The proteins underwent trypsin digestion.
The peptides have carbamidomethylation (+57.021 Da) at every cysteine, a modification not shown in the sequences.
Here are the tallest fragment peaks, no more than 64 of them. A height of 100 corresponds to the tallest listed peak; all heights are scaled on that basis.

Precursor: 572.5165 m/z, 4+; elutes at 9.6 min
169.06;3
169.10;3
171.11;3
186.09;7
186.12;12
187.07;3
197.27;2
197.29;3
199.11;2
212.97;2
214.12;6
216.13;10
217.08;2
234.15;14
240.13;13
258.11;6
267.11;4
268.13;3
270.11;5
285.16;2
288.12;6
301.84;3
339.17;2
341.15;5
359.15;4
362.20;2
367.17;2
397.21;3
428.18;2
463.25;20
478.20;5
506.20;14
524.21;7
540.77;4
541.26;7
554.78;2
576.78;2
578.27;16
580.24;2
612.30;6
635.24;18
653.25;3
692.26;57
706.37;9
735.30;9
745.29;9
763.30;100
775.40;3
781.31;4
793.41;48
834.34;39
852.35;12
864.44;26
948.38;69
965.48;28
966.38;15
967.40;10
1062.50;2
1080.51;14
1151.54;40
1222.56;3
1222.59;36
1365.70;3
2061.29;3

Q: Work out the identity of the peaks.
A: [(234.15, "y2 +SK"), (362.20, "y3 +Q"), (463.25, "y4 +T"), (578.27, "y5 +D"), (706.37, "y6 +K"), (793.41, "y7 +S"), (397.21, "y7(2+)"), (864.44, "y8 +A"), (965.48, "y9 +T"), (1080.51, "y10 +D"), (540.77, "y10(2+)"), (1151.54, "y11 +A"), (1222.59, "y12 +A"), (187.07, "b2 +EG"), (258.11, "b3 +A"), (524.21, "b5 +EH"), (653.25, "b6 +E"), (781.31, "b8 +GA"), (852.35, "b9 +A"), (966.38, "b10 +N"), (216.13, "y2-H2O"), (775.40, "y7-H2O"), (1062.50, "y10-H2O"), (169.06, "b2-H2O"), (506.20, "b5-H2O"), (635.24, "b6-H2O"), (692.26, "b7-H2O"), (763.30, "b8-H2O"), (834.34, "b9-H2O"), (948.38, "b10-H2O"), (171.11, "internal VA"), (186.09, "internal AN"), (186.12, "internal NV-CO"), (214.12, "internal NV"), (217.08, "internal DT"), (267.11, "internal EH"), (270.11, "internal ADT-H2O"), (285.16, "internal ANV"), (288.12, "internal ADT"), (359.15, "internal AADT")]

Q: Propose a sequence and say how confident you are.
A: {"EGAEHEGAANVAADTASKDTQSK": 0.99}

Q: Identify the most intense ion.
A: Ion: b8-H2O. m/z: 763.30. Corresponds to the first 8 residues (EGAEHEGA), charge 1+ after loss of water.